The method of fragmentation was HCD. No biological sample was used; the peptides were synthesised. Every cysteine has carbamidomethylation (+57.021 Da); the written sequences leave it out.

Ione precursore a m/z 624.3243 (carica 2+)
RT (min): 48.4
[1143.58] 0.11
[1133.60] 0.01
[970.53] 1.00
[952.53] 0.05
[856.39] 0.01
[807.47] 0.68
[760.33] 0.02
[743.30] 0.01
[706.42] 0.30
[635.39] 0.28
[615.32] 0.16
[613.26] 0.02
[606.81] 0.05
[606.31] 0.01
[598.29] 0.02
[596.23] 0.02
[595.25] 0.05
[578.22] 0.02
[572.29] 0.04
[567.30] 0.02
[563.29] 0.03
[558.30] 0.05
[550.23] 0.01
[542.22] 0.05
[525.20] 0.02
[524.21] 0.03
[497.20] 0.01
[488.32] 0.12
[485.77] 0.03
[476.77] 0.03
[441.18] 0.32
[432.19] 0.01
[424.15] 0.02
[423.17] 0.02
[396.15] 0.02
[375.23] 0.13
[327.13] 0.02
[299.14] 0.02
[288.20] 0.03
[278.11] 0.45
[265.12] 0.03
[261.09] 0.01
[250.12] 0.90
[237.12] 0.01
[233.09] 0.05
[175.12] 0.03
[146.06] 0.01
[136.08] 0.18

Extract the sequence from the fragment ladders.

Charge 2+ and m/z 624.3243 put the neutral mass of the precursor at 1246.634 Da.

Series: y; read from: C-terminus; start: water plus a proton (19.018):
y1 175.12: +156.10 = R
y2 288.20: +113.08 = L/I
y3 375.23: +87.03 = S
y4 488.32: +113.09 = L/I
y5 635.39: +147.07 = F
y6 706.42: +71.03 = A
y7 807.47: +101.05 = T
y8 970.53: +163.06 = Y
y9 1133.60: +163.07 = Y
Gap between the last y ion and the whole peptide (MH+): 114.04 = N

Stepping through the b ions from the N-terminus, beginning from a proton (1.007):
b2 278.11: +277.10 = a gap, perhaps N + Y
b3 441.18: +163.07 = Y
b4 542.22: +101.04 = T
b5 613.26: +71.04 = A
b6 760.33: +147.07 = F

Answer: the peptide is NYYTAFLSIR, with calculated mass 1246.635 Da. These steps cannot tell L from I.

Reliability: confident
Fragment assignments: 136.08 (Imm-Y) | 175.12 (y1) | 237.12 (int. YT-CO) | 250.12 (a2) | 261.09 (b2-NH3) | 265.12 (int. YT) | 278.11 (b2) | 288.20 (y2) | 299.14 (int. YY-CO) | 327.13 (int. YY) | 375.23 (y3) | 423.17 (b3-H2O) | 424.15 (b3-NH3) | 441.18 (b3) | 476.77 (y8-H2O²⁺) | 485.77 (y8²⁺) | 488.32 (y4) | 524.21 (b4-H2O) | 525.20 (b4-NH3) | 542.22 (b4) | 558.30 (y9-H2O²⁺) | 567.30 (y9²⁺) | 595.25 (b5-H2O) | 596.23 (b5-NH3) | 613.26 (b5) | 615.32 (p-H2O²⁺) | 635.39 (y5) | 706.42 (y6) | 743.30 (b6-NH3) | 760.33 (b6) | 807.47 (y7) | 856.39 (b7-NH3) | 952.53 (y8-H2O) | 970.53 (y8) | 1133.60 (y9)